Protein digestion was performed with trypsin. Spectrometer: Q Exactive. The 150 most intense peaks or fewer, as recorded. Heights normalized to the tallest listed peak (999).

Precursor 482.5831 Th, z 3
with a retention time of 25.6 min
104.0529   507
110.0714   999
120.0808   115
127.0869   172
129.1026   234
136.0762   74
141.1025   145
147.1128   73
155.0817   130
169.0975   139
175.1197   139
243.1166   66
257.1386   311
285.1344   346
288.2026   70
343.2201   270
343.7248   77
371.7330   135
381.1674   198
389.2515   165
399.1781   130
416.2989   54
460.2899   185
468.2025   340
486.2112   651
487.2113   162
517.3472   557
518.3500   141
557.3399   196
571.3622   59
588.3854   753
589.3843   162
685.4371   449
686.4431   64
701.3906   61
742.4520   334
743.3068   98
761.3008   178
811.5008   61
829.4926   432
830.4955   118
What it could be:
1. HFNSMSGPATLRK 99%
Mods: none
Chemical formula: C62H100N20O18S
Monoisotopic mass: 1444.7245 Da
Explained intensity: 88%
Backbone bonds with an ion: 10 of 12
Observed mass: 1444.727 Da
Labelled peaks: 104.0529 immonium M | 110.0714 immonium H | 120.0808 immonium F | 127.0869 int(GP-28) | 129.1026 y1-18 | 141.1025 int(PA-28) | 147.1128 y1 | 155.0817 int(GP) | 169.0975 int(PA) | 257.1386 a2 | 285.1344 b2 | 343.2201 y6^2+ | 343.7248 y6^2+ isotope | 371.7330 y7^2+ | 381.1674 b3-18 | 399.1781 b3 | 416.2989 y3 | 468.2025 b4-18 | 486.2112 b4 | 487.2113 b4 isotope | 517.3472 y4 | 518.3500 y4 isotope | 571.3622 y5-17 | 588.3854 y5 | 589.3843 y5 isotope | 685.4371 y6 | 686.4431 y6 isotope | 742.4520 y7 | 761.3008 b7 | 829.4926 y8 | 830.4955 y8 isotope